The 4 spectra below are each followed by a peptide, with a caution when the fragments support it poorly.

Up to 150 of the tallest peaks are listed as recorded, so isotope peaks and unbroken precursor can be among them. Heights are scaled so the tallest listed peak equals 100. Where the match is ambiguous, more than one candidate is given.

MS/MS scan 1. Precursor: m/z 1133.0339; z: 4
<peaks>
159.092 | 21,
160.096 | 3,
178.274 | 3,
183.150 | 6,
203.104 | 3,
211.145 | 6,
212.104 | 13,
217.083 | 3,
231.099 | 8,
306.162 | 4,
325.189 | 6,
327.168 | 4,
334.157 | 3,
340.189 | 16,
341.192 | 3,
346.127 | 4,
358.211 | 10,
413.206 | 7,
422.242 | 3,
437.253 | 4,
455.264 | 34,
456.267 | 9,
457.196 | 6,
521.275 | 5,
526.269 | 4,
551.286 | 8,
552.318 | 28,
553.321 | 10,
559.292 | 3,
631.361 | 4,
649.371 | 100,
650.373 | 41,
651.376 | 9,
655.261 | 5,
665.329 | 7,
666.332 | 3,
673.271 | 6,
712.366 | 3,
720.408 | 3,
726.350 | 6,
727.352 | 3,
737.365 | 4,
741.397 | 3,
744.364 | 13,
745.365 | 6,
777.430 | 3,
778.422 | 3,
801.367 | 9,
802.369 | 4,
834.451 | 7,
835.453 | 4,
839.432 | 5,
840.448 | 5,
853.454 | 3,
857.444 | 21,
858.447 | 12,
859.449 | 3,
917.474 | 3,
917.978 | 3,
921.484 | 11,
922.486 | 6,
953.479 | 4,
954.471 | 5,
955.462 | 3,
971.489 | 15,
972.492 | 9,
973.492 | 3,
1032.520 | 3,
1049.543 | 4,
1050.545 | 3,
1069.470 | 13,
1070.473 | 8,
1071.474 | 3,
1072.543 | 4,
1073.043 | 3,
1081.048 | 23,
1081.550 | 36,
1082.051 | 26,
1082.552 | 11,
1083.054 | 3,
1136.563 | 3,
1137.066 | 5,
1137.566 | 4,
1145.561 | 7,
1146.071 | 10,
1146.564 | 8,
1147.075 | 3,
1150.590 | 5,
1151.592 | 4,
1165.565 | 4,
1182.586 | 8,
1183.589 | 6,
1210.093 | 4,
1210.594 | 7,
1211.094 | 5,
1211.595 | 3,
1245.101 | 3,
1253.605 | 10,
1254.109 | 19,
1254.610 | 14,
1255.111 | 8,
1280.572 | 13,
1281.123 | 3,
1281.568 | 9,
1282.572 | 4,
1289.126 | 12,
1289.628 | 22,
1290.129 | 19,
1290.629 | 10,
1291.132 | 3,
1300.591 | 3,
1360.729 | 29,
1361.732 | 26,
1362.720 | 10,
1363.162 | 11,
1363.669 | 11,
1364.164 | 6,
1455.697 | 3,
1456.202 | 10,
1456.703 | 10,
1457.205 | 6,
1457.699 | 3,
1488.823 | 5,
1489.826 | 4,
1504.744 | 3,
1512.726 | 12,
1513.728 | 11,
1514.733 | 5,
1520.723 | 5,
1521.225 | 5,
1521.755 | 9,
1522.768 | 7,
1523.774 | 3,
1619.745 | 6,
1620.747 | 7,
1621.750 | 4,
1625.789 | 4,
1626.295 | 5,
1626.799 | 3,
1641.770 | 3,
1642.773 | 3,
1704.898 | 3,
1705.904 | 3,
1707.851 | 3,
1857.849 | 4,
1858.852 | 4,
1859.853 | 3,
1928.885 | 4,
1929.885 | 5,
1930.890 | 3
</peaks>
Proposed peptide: TELS[+79.9663]PSFINPNPLEWFASEEPTEESEKPLTQSGGAPPPPGGK
Match confidence: 0.90
Next best: TELSPS[+79.9663]FINPNPLEWFASEEPTEESEKPLTQSGGAPPPPGGK (0.10)
Calculated mass: 4528.0999 Da | Precursor error: +1.4 ppm
Interpreted peaks for the leading candidate:
mz,ion
159.092,imm W
160.096,imm W 13C
183.150,int. PL-CO
203.104,a2+
211.145,int. PL
212.104,int. NP
217.083,int. SE
231.099,b2+
306.162,int. WF-CO
325.189,y7++
334.157,int. WF
340.189,int. PLE
341.192,int. PLE 13C
346.127,int. SEE
358.211,y4+
413.206,b4-H3PO4+
422.242,int. PNPL
455.264,y5+
456.267,y5+ 13C
457.196,int. EEPT
526.269,int. PLEW
551.286,int. PNPLE
552.318,y6+
553.321,y6+ 13C
559.292,int. PSFIN
649.371,y7+
650.373,y7+ 13C
651.376,y7+ 13C2
673.271,int. PTEESE
720.408,y8+
737.365,int. PNPLEW
744.364,b7-H3PO4+
745.365,b7-H3PO4+ 13C
777.430,y9+
778.422,y9+ 13C
834.451,y10+
835.453,y10+ 13C
857.444,b8-H3PO4+
858.447,b8-H3PO4+ 13C
859.449,b8-H3PO4+ 13C2
917.474,y19++
917.978,y19++ 13C
921.484,y11+
922.486,y11+ 13C
971.489,b9-H3PO4+
972.492,b9-H3PO4+ 13C
973.492,b9-H3PO4+ 13C2
1032.520,y21++
1049.543,y12+
1050.545,y12+ 13C
1069.470,b9+
1070.473,b9+ 13C
1071.474,b9+ 13C2
1072.543,y22-NH3++
1073.043,y22-NH3++ 13C
1081.048,y22++
1081.550,y22++ 13C
1082.051,y22++ 13C2
1082.552,y22++ 13C3
1136.563,y23-H2O++
1137.066,y23-H2O++ 13C
1137.566,y23-H2O++ 13C2
1145.561,y23++
1146.071,y23++ 13C
1146.564,y23++ 13C2
1147.075,y23++ 13C3
1150.590,y13+
1151.592,y13+ 13C
1182.586,b11-H3PO4+
1183.589,b11-H3PO4+ 13C
1210.093,y24++
1210.594,y24++ 13C
1211.094,y24++ 13C2
1211.595,y24++ 13C3
1245.101,y25-NH3++
1253.605,y25++
1254.109,y25++ 13C
1254.610,y25++ 13C2
1255.111,y25++ 13C3
1280.572,b11+
1281.568,b11+ 13C
1282.572,b11+ 13C2
1289.126,y26++
1289.628,y26++ 13C
1290.129,y26++ 13C2
1290.629,y26++ 13C3
1360.729,y15+
1361.732,y15+ 13C
1362.720,y15+ 13C2
1455.697,y28++
1456.202,y28++ 13C
1456.703,y28++ 13C2
1457.205,y28++ 13C3
1488.823,y16+
1489.826,y16+ 13C
1521.755,b14-H3PO4+
1522.768,b14-H3PO4+ 13C
1523.774,b14-H3PO4+ 13C2
1619.745,b14+
1620.747,b14+ 13C
1621.750,b14+ 13C2
1704.898,y18+
1705.904,y18+ 13C
1707.851,b15-H3PO4+

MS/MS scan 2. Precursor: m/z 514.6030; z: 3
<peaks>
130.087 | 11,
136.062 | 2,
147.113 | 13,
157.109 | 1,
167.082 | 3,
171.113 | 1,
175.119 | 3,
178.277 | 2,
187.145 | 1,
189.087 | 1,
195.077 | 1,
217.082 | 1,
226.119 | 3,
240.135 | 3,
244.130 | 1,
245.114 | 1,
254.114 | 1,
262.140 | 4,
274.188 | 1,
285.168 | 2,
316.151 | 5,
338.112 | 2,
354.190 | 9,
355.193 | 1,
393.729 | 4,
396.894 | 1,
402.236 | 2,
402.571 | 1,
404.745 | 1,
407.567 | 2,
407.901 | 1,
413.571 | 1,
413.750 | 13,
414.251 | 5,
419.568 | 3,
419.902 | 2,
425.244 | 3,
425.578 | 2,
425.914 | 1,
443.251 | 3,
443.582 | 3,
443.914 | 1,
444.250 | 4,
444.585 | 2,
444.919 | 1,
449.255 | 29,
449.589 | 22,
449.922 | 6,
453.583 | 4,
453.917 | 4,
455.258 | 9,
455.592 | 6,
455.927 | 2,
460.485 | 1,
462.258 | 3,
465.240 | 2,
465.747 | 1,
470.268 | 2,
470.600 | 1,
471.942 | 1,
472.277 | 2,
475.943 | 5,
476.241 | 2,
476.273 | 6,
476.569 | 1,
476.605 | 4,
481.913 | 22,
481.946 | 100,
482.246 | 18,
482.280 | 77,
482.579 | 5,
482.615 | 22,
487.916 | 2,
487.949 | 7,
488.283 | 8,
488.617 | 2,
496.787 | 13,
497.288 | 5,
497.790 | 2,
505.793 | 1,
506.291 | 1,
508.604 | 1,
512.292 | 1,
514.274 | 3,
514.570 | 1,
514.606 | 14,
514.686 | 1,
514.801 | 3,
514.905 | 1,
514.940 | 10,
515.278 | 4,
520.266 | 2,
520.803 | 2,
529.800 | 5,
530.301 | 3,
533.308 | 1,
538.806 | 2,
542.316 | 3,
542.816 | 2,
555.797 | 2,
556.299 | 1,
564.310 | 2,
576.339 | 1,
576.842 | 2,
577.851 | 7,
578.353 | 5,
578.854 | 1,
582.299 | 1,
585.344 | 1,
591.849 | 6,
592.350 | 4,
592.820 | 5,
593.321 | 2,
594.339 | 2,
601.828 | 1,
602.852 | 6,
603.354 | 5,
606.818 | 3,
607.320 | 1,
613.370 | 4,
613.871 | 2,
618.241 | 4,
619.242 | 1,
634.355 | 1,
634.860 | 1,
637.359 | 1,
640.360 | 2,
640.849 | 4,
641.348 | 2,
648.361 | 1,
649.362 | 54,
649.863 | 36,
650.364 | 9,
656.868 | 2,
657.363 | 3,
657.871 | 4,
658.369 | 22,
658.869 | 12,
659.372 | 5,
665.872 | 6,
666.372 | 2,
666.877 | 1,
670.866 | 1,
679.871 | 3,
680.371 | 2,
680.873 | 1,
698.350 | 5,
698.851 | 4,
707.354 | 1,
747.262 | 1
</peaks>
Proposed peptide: QKTAKTLT[+79.9663]QVTDK
Match confidence: 0.40
Next best: QKT[+79.9663]AKTLTQVTDK (0.20); QKTAKT[+79.9663]LTQVTDK (0.20); QKTAKTLTQVT[+79.9663]DK (0.15)
Interpreted peaks for the leading candidate:
mz,ion
130.087,y1-NH3+
147.113,y1+
189.087,int. TD-CO
217.082,int. TD
240.135,b2-NH3+
244.130,y2-H2O+
245.114,y2-NH3+
262.140,y2+
316.151,int. VTD
393.729,y7-H3PO4++
402.236,int. TAKT
444.250,y4-H2O+
462.258,y4+
481.946,prec-H3PO4+++
482.280,prec-H3PO4+++ 13C
482.615,prec-H3PO4+++ 13C2
508.604,prec-H2O+++
514.606,prec+++
591.849,b11-H3PO4++
592.350,b11-H3PO4++ 13C
592.820,y10++
593.321,y10++ 13C
594.339,y11-H3PO4++
640.360,b6-H2O+
640.849,b11++
641.348,b11++ 13C
649.362,b12-H3PO4++
649.863,b12-H3PO4++ 13C
650.364,b12-H3PO4++ 13C2
658.369,b6+
659.372,b6+ 13C
698.350,b12++
698.851,b12++ 13C
707.354,y12++

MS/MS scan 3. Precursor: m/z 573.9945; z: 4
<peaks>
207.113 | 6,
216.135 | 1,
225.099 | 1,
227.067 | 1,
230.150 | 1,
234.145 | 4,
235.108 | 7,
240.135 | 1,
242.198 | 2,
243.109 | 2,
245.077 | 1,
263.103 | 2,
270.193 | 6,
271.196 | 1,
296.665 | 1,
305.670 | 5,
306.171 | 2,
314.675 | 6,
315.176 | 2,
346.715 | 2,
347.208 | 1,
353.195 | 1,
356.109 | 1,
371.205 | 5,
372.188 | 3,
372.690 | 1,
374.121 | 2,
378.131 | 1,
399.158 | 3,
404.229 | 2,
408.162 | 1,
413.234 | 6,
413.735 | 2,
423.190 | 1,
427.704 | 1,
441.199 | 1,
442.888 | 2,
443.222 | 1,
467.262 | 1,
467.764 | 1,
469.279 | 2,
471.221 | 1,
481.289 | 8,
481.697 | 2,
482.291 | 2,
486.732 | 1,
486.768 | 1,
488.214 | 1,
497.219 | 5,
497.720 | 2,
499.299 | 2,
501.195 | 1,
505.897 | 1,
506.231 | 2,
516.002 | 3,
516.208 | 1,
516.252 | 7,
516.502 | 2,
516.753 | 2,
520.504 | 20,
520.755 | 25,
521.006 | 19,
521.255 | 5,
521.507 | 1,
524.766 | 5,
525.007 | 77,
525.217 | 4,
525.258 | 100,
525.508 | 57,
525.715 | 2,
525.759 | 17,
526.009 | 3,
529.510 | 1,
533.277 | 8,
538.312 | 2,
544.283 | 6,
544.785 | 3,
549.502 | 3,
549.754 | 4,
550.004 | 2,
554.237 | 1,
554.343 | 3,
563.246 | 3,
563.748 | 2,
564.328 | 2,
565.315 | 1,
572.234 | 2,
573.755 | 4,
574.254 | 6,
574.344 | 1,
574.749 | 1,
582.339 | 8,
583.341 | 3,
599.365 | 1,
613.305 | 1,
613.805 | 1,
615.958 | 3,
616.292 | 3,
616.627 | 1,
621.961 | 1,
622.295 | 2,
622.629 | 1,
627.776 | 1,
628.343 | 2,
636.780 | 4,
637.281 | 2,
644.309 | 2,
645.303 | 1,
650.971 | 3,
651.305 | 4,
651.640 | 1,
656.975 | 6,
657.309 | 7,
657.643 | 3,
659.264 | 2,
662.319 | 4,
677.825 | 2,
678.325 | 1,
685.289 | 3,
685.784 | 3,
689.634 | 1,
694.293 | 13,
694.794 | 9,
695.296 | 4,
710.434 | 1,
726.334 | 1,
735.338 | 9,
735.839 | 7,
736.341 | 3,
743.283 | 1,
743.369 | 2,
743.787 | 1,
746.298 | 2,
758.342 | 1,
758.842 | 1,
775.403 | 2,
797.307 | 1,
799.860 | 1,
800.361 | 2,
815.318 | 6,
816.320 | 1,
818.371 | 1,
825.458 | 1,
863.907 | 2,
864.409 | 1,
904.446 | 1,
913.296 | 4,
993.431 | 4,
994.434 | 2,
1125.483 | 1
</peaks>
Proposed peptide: RIPNTKDFDS[+79.9663]S[+79.9663]EDEKHSK
Match confidence: 0.99
Calculated mass: 2291.9461 Da | Precursor error: +1.2 ppm
Interpreted peaks:
mz,ion
216.135,y2-H2O+
234.145,y2+
242.198,a2+
270.193,b2+
271.196,b2+ 13C
305.670,y5-H2O++
306.171,y5-H2O++ 13C
314.675,y5++
315.176,y5++ 13C
346.715,b6-H2O++
347.208,b6-NH3++
353.195,y3-H2O+
371.205,y3+
372.188,y6++
372.690,y6++ 13C
404.229,b7-H2O++
413.234,b7++
413.735,b7++ 13C
427.704,y7-H2O++
471.221,y8-H3PO4++
481.289,b4+
482.291,b4+ 13C
486.768,b8++
499.299,y4+
544.283,b9++
544.785,b9++ 13C
549.502,prec-H3PO4++++
549.754,prec-H3PO4++++ 13C
550.004,prec-H3PO4++++ 13C2
554.343,a5+
564.328,b5-H2O+
565.315,b5-NH3+
582.339,b5+
583.341,b5+ 13C
627.776,b10++
628.343,y5+
710.434,b6+
743.283,y12-H3PO4++
743.369,y6+
743.787,y12-H3PO4++ 13C
825.458,b7+

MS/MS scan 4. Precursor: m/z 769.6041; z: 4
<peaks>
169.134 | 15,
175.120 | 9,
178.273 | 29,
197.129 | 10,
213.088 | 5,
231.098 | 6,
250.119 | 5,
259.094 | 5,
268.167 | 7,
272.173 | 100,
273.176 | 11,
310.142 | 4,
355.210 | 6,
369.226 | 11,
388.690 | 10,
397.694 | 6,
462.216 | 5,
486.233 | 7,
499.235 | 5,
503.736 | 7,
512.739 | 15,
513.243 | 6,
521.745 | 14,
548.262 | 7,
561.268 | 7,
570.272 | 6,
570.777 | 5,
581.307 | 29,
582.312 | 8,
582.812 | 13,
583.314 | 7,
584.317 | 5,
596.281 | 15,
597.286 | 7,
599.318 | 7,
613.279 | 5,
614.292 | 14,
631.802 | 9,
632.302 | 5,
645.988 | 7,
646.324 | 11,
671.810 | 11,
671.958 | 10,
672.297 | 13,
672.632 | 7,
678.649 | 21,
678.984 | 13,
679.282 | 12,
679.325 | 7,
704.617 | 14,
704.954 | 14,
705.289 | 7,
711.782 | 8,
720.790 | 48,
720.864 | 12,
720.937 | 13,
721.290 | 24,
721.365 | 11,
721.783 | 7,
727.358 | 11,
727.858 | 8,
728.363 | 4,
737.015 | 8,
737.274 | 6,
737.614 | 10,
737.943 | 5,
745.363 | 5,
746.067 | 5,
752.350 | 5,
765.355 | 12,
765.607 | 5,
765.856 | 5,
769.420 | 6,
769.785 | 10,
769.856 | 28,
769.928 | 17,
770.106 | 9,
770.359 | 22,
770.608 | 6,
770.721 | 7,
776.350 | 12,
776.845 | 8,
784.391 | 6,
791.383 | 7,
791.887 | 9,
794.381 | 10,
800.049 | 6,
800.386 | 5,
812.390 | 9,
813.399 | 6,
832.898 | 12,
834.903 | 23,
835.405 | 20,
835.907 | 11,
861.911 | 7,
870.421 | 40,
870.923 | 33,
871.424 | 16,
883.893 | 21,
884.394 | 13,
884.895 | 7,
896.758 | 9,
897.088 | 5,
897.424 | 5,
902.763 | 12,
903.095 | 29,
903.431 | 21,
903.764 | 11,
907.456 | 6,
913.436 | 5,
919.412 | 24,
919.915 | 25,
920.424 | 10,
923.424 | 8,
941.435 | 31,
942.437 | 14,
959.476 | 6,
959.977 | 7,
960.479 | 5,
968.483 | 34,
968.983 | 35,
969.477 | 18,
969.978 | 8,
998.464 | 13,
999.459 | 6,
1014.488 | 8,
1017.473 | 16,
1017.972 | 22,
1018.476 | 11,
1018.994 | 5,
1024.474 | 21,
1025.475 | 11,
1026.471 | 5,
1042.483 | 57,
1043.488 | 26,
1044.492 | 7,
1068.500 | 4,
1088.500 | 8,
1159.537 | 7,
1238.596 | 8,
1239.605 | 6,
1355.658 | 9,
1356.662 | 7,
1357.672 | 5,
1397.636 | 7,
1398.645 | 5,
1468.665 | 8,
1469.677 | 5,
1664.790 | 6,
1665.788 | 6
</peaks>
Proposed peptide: EEARQPTETPVASQSSDKPSRDPET[+79.9663]PR
Match confidence: 0.99
Calculated mass: 3074.3942 Da | Precursor error: -2.2 ppm
Interpreted peaks:
mz,ion
169.134,int. PV-CO
175.120,y1+
197.129,int. PV
213.088,int. DP
231.098,a2+
259.094,b2+
268.167,int. PVA
272.173,y2+
273.176,y2+ 13C
355.210,y3-H3PO4+
397.694,b7-H2O++
462.216,b8-H2O++
486.233,b4+
512.739,b9-H2O++
513.243,b9-H2O++ 13C
521.745,b9++
561.268,b10-H2O++
570.272,b10++
570.777,b10++ 13C
581.307,y5-H3PO4+
582.312,y5-H3PO4+ 13C
582.812,y10-H3PO4++
583.314,y10-H3PO4++ 13C
596.281,b5-H2O+
597.286,b5-H2O+ 13C
613.279,y16+++
614.292,b5+
631.802,y10++
632.302,y10++ 13C
646.324,b12-H2O++
678.649,y18+++
678.984,y18+++ 13C
679.282,y5+
679.325,y18+++ 13C2
727.358,y13-H3PO4++
727.858,y13-H3PO4++ 13C
728.363,y13-H3PO4++ 13C2
765.355,prec-NH3++++
765.607,prec-NH3++++ 13C
765.856,prec-NH3++++ 13C2
776.350,y13++
776.845,y13++ 13C
784.391,a7+
791.383,y14-H3PO4++
791.887,y14-H3PO4++ 13C
794.381,b7-H2O+
812.390,b7+
813.399,b7+ 13C
834.903,y15-H3PO4++
835.405,y15-H3PO4++ 13C
835.907,y15-H3PO4++ 13C2
870.421,y16-H3PO4++
870.923,y16-H3PO4++ 13C
871.424,y16-H3PO4++ 13C2
883.893,y15++
884.394,y15++ 13C
884.895,y15++ 13C2
913.436,a8+
919.412,y16++
919.915,y16++ 13C
920.424,y16++ 13C2
923.424,b8-H2O+
941.435,b8+
942.437,b8+ 13C
968.483,y18-H3PO4++
968.983,y18-H3PO4++ 13C
969.477,y18-H3PO4++ 13C2
969.978,y18-H3PO4++ 13C3
1014.488,a9+
1017.473,y18++
1017.972,y18++ 13C
1018.476,y18++ 13C2
1018.994,y18++ 13C3
1024.474,b9-H2O+
1025.475,b9-H2O+ 13C
1026.471,b9-H2O+ 13C2
1042.483,b9+
1043.488,b9+ 13C
1044.492,b9+ 13C2
1238.596,b11+
1239.605,b11+ 13C

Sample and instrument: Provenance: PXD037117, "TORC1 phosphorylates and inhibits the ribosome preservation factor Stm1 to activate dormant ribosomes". Species listed for the study: Saccharomyces cerevisiae and Homo sapiens. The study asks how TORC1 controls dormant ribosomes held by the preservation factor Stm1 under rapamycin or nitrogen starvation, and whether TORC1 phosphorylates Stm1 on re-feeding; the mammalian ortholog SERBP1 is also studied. MS used: Orbitrap Fusion Lumos.